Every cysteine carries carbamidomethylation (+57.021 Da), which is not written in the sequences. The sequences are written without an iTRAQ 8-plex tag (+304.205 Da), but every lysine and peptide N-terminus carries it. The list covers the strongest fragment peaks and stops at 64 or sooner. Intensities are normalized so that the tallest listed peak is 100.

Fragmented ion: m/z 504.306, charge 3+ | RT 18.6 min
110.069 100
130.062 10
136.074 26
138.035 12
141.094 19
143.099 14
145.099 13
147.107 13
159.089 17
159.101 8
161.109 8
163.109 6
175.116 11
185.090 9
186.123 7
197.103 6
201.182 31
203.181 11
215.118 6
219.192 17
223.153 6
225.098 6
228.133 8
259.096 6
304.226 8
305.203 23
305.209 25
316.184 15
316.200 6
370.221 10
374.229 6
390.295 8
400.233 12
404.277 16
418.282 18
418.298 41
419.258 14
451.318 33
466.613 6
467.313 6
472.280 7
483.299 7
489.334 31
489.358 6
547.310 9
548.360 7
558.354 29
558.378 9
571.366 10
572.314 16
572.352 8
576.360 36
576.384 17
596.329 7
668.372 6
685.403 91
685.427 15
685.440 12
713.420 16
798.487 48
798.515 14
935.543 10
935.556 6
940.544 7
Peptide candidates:
  LASHLNVRPSI | 0.99
Explained intensity: 50%; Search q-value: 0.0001; Order taken from the database: P9-I11
Assignments: Imm-H at 110.069; internal SH-CO at 197.103; internal SH at 225.098; y4-NH3++ at 228.133; y3 at 316.184; internal NVR at 370.221; a1 at 390.295; b1 at 418.298; y4 at 472.280; b2 at 489.334; y10++ at 547.310; a3 at 548.360; b3-H2O at 558.354; y5 at 571.366; b3 at 576.360; y6-NH3 at 668.372; y6 at 685.403; a4 at 685.427; b4 at 713.420; y7 at 798.487; y8 at 935.543; b6 at 940.544

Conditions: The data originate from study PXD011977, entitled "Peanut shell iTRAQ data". Sample source (organism): Arachis hypogaea. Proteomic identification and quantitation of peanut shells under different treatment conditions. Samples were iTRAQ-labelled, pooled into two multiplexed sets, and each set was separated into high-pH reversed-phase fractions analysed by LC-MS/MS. The digesting enzyme was trypsin. The experiment used TripleTOF 5600 as its mass spectrometer.